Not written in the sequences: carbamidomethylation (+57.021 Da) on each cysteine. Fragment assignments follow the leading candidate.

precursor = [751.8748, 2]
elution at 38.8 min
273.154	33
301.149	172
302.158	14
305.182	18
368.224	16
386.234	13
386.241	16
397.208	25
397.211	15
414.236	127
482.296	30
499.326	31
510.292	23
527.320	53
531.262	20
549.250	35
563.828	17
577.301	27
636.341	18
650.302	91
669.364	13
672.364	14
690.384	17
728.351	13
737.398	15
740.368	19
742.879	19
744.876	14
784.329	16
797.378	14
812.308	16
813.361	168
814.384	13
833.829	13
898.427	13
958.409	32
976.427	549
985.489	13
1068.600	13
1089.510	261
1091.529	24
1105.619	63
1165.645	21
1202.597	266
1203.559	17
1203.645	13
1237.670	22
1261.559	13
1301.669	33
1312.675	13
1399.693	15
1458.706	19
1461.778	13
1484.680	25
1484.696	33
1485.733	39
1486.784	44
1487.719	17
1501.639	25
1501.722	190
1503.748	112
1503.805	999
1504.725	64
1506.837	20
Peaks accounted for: 305.182 [y3 +GTK]; 549.250 [y5 +ED]; 650.302 [y6 +T]; 813.361 [y7 +Y]; 976.427 [y8 +Y]; 1089.510 [y9 +I]; 1202.597 [y10 +L]; 1301.669 [y11 +V]; 301.149 [b3 +SNV]; 414.236 [b4 +L]; 527.320 [b5 +I]; 690.384 [b6 +Y]; 958.409 [y8-H2O]; 397.208 [b4-NH3]; 510.292 [b5-NH3]; 672.364 [b6-H2O]; 273.154 [a3]; 386.241 [a4]; 499.326 [a5]; 742.879 [precursor-H2O²⁺]
Candidate peptides:
- SNVLIYYTEDGTK: confident
Calculated mass: 1501.7300 Da
Share of listed intensity explained: 48%
Bond coverage: 8 of 12
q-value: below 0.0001
Taxon: Chryseobacterium nematophagum

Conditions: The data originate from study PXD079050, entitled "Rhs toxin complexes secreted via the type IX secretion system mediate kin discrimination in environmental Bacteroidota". The sample derives from Chryseobacterium nematophagum. Conditions of this sample: material: culture supernatant (secreted proteins); time: overnight culture; extract: TCA precipitation. Enzymatic digestion was performed using trypsin. These spectra were measured on timsTOF HT.